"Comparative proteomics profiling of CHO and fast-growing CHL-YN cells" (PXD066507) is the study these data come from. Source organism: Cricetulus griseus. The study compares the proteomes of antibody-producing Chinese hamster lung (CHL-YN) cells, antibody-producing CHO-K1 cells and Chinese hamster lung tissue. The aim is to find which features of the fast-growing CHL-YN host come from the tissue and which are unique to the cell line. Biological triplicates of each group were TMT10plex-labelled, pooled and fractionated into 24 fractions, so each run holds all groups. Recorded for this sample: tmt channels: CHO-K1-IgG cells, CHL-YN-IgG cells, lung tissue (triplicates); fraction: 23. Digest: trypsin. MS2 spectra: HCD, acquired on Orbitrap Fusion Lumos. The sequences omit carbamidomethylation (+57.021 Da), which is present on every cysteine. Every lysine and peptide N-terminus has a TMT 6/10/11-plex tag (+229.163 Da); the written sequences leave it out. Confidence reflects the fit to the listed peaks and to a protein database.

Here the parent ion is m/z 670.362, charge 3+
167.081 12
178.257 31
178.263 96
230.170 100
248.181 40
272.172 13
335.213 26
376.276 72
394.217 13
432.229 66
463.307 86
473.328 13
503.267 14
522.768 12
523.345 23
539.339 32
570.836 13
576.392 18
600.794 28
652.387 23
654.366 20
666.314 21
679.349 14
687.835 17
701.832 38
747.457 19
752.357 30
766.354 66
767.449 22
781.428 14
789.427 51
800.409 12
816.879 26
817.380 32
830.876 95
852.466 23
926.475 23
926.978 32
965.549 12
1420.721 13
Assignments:
y1: 376.276
y2: 523.345
y3: 652.387
y4: 781.428
y5: 852.466
y6: 965.549
y11++: 789.427
b2: 432.229
b3: 503.267
b5++: 394.217
b7++: 522.768
b10++: 679.349
cleaved tag: 230.170
Rank 1: SN(deam)AQRQEIAEEFK
Match confidence: 0.98
Calculated mass: 2008.0631 Da
Matched intensity: 33%
Bond coverage: 9 of 12
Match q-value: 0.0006
Order taken from the database: S1-N2, Q4-R5, Q6-E7